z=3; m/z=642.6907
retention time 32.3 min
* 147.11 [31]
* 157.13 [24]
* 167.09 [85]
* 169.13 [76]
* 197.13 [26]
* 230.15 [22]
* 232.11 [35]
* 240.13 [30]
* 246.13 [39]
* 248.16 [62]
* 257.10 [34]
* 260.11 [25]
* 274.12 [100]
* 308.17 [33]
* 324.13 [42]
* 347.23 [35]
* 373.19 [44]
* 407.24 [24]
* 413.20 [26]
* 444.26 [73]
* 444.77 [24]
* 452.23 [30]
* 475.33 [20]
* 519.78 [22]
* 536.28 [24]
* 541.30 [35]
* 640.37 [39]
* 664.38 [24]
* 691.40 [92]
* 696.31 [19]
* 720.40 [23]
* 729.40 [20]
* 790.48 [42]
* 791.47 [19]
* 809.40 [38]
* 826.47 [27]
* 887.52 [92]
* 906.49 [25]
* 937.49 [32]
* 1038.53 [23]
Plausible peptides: {"LC(+57.02)VLHEK(+58.01)TPVSEKVTK": 0.70, "other": 0.30}
Neutral mass: 1925.050 Da
Ions assigned: 147.11 y1; 169.13 internal PV-CO; 197.13 internal PV; 230.15 y2-H2O; 232.11 internal C(+57.02)V-CO; 246.13 a2; 248.16 y2; 260.11 internal C(+57.02)V; 274.12 b2; 347.23 y3; 373.19 b3; 413.20 internal PVSE; 444.26 y8++; 475.33 y4; 541.30 internal PVSEK; 640.37 internal PVSEKV; 691.40 y6; 790.48 y7; 887.52 y8

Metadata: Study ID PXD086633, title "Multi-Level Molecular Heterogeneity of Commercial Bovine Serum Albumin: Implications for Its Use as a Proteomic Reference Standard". The sample was prepared from Bos taurus. Sample conditions: material: commercial serum albumin preparation; commercial source: VWR; extract: reduced, carbamidomethylated, trypsin digest. The digesting enzyme was trypsin. Acquisition: HCD on Q Exactive.